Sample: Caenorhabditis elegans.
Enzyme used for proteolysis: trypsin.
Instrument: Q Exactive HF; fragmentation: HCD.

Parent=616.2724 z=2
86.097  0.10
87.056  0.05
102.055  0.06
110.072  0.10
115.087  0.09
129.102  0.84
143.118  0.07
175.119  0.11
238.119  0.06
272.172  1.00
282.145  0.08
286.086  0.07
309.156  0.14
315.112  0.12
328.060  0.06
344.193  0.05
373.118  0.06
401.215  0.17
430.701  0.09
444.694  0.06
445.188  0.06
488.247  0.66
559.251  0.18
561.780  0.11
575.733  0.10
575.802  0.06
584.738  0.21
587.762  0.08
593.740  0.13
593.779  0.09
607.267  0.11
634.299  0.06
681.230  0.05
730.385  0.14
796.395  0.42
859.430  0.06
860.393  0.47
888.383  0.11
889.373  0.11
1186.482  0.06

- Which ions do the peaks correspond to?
  y1 175.119, y2 272.172, y3 401.215, y4 488.247, y5 730.385, y6 859.430, b2 286.086, b3 373.118, prec-H2O 2+ 607.267, E immonium 102.055

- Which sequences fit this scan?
  C(+125.05)GSEK(+114.04)SEPR, firm

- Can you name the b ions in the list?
  b2 and b3.